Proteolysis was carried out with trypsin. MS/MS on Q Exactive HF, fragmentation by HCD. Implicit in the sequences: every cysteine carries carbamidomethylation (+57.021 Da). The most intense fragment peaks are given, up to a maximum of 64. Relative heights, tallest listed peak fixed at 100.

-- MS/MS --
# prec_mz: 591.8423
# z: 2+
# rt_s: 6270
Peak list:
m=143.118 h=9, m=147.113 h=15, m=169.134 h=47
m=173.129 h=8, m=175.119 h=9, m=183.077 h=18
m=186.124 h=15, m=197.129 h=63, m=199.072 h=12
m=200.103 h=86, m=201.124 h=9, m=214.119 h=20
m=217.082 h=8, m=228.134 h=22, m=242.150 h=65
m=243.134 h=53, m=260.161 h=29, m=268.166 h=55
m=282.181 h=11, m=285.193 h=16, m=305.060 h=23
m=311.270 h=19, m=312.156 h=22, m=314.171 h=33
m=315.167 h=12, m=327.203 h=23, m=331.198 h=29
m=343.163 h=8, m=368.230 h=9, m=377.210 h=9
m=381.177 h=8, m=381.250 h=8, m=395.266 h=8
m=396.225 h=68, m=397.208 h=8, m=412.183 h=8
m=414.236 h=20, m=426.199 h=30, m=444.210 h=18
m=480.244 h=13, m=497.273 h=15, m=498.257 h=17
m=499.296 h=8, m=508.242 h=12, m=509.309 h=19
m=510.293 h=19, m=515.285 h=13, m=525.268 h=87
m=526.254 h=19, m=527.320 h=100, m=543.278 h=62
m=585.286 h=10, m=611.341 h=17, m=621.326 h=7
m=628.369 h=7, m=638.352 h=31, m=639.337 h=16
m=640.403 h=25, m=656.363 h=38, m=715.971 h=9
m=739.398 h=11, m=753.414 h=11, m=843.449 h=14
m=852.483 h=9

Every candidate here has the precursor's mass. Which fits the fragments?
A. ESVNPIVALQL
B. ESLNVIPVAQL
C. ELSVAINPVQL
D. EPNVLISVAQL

Option B.

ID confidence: very strong
Assignments:
ion	m/z
internal PV-28	169.134
internal SL-28	173.129
internal NV-28	186.124
internal PV	197.129
b2-18	199.072
internal AQ	200.103
internal SL	201.124
internal NV	214.119
b2	217.082
internal LN	228.134
y2-18	242.150
y2-17	243.134
y2	260.161
internal PVA	268.166
b3-18	312.156
y3-17	314.171
internal SLN	315.167
internal LNV	327.203
y3	331.198
internal IPVA	381.250
internal PVAQ	396.225
internal SLNV	414.236
b4-18	426.199
b4	444.210
y5-17	510.293
a5	515.285
b5-18	525.268
b5-17	526.254
y5	527.320
b5	543.278
a6	628.369
b6-18	638.352
b6-17	639.337
y6	640.403
b6	656.363
b7	753.414
b8	852.483